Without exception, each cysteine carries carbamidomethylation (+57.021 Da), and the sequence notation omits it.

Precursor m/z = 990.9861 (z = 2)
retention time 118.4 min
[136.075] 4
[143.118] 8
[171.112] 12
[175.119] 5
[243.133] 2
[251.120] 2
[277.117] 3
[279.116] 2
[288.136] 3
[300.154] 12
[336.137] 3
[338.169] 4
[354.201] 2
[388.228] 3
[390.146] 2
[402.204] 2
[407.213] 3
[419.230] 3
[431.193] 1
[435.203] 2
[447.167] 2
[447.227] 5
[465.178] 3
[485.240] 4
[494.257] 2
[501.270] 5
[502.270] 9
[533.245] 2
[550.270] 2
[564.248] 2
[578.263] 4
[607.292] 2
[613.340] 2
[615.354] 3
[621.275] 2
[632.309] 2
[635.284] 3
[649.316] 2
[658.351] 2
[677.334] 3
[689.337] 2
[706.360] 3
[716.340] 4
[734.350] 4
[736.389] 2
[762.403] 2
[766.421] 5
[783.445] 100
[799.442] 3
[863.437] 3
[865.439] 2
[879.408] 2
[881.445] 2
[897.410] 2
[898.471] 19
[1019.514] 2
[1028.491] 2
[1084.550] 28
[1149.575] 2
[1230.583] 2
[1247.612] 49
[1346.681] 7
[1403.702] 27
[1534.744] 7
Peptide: GLEFMGVYWDPALNNVR, probability 99%
Modified residues: none
Elemental formula: C91H133N23O25S
Theoretical neutral mass: 1979.9564 Da
Precursor mass error: +0.6 ppm
Explained intensity: 86%
Species: Bacillus atrophaeus
Residues whose order the peaks leave open: G1-L2, P11-A12, N15-V16
Fragment annotation:
175.119  y1
388.228  y3
502.270  y4
615.354  y5
783.445  y7
898.471  y8
1084.550  y9
1247.612  y10
1346.681  y11
1403.702  y12
1534.744  y13
171.112  b2
300.154  b3
447.227  b4
578.263  b5
635.284  b6
734.350  b7
897.410  b8
485.240  y4-NH3
766.421  y7-NH3
881.445  y8-NH3
1230.583  y10-NH3
716.340  b7-H2O
879.408  b8-H2O
143.118  a2
419.230  a4
550.270  a5
607.292  a6
706.360  a7
243.133  internal LE
251.120  internal FM-CO
277.117  internal EF
279.116  internal FM
288.136  internal MGV
336.137  internal FMG
435.203  internal FMGV
465.178  internal YWD
564.248  internal VYWD
136.075  immonium Y

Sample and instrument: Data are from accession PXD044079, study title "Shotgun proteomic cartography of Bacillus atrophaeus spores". The sample analysed here came from Bacillus atrophaeus ATCC 9372. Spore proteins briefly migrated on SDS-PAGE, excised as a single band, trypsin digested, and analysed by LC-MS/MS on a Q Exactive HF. Sample conditions: strain: ATCC 9372; material: spores; extract: SDS-PAGE single band, trypsin digest. Digestion: trypsin. Mass spectrometer: Q Exactive HF.